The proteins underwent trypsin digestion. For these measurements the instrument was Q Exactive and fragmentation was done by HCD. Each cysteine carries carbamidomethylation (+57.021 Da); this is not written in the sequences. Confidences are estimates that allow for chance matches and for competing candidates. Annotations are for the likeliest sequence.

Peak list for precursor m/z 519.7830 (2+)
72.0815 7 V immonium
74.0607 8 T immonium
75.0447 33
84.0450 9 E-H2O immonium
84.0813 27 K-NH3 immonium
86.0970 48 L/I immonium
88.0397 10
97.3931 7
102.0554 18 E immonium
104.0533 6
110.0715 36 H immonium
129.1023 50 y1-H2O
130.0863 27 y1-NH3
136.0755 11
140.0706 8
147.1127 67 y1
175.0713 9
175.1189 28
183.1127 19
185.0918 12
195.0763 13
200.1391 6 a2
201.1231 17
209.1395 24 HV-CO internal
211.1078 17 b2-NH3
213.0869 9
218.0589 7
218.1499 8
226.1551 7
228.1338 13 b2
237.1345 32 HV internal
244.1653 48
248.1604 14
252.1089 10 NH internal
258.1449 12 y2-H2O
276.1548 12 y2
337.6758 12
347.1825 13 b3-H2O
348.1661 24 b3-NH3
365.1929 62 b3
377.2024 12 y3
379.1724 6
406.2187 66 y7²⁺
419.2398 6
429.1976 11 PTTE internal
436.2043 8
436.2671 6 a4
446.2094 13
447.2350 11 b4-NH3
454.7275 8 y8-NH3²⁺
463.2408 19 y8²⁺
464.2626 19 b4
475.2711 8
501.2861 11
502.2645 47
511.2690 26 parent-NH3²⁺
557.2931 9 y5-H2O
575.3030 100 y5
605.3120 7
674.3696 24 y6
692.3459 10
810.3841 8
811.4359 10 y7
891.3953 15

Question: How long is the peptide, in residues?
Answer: The peptide is 9 residues long.

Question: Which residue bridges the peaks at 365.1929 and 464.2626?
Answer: Peak-to-peak difference 99.0697; matches valine (V), residue mass 99.0684.

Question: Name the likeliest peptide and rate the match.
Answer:
  LNHVPTTEK [0.99]